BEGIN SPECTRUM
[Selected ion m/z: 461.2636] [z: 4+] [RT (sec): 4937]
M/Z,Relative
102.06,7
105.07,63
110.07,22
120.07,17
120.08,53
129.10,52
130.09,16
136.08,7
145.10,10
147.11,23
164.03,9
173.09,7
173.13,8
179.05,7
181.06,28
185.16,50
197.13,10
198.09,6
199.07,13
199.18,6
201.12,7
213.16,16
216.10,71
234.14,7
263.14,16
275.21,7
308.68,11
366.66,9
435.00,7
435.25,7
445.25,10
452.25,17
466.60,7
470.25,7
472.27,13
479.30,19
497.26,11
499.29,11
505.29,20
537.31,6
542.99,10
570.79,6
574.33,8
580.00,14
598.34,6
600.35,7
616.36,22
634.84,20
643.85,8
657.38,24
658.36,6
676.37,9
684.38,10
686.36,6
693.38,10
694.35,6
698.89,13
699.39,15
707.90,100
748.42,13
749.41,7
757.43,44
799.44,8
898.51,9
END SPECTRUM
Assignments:
110.07	Imm-H
120.08	Imm-F
129.10	y1-H2O
130.09	y1-NH3
147.11	y1
173.13	int(VT-CO)
185.16	int(IV-CO)
198.09	b2-H2O
199.07	b2-NH3
201.12	int(VT)
213.16	int(IV)
216.10	b2
275.21	y2
308.68	y5++
470.25	int(HGFK)
472.27	y12+++
479.30	y4
505.29	y13+++
542.99	y14+++
600.35	y10++
616.36	y5
657.38	y11++
698.89	y12-H2O++
699.39	y12-NH3++
707.90	y12++
748.42	y13-H2O++
757.43	y13++
898.51	b8
Proposed peptide: SQIVTNVRNTIHGFKK (99%)
Mods: none | Calculated mass: 1841.0272 Da | Precursor mass error: -1.0 ppm | Bonds covered: 10 of 15 | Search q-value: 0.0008

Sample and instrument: This sample is of Homo sapiens origin. Experimental condition: material: brain; extract: sarkosyl-insoluble fraction; method: label-free LC-MS/MS, Q Exactive Plus. Proteins were subjected to digestion with trypsin. Fragmentation = HCD.